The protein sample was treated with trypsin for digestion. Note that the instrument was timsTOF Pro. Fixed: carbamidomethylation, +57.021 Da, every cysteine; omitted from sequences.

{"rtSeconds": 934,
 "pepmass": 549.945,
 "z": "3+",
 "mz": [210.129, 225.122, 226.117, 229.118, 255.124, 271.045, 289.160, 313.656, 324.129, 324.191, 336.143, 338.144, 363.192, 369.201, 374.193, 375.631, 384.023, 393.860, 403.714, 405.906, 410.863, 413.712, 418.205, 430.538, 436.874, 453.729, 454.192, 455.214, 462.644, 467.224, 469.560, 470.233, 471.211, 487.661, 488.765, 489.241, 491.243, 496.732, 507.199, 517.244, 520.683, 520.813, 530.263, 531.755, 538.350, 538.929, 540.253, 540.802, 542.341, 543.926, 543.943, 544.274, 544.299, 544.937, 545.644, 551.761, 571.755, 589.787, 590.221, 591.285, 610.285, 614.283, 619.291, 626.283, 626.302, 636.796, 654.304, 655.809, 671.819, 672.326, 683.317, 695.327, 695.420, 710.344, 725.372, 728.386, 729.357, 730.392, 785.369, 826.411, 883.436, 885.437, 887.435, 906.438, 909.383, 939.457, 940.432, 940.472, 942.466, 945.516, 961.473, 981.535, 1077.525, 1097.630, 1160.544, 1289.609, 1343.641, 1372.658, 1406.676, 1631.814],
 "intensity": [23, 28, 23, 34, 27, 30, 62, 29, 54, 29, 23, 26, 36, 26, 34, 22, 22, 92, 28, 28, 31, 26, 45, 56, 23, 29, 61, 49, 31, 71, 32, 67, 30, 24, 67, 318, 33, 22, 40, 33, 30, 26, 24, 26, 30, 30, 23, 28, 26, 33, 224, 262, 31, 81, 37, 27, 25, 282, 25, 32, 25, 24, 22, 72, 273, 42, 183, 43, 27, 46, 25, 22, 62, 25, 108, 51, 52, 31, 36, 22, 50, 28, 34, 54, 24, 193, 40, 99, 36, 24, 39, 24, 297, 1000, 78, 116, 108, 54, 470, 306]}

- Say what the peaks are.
  289.160 is y2 | 418.205 is y3 | 489.241 is y4 | 626.302 is y5 | 313.656 is y5^2+ | 725.372 is y6 | 363.192 is y6^2+ | 826.411 is y7 | 413.712 is y7^2+ | 883.436 is y8 | 940.472 is y9 | 1077.525 is y10 | 589.787 is y11^2+ | 654.304 is y12^2+ | 1406.676 is y13 | 530.263 is y10-18^2+ | 1160.544 is y11-18 | 1289.609 is y12-18 | 695.327 is y13-17^2+ | 225.122 is b2-17 | 324.191 is b3-17 | 374.193 is b7-18^2+ | 906.438 is b9-17 | 671.819 is b13-17^2+ | 543.943 is parent-18^3+ | 544.274 is parent-17^3+ | 229.118 is int. VE | 338.144 is int. HAE | 467.224 is int. VETH

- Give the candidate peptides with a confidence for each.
  QIVETHGGTVHAENR, secure

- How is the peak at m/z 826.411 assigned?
  m/z 826.411 represents y7, namely the last 7 residues (TVHAENR), charge 1+.

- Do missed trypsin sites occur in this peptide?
  No.

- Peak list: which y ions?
  y2, y3, y4, y5, y6, y7, y8, y9, y10, y11, y12 and y13.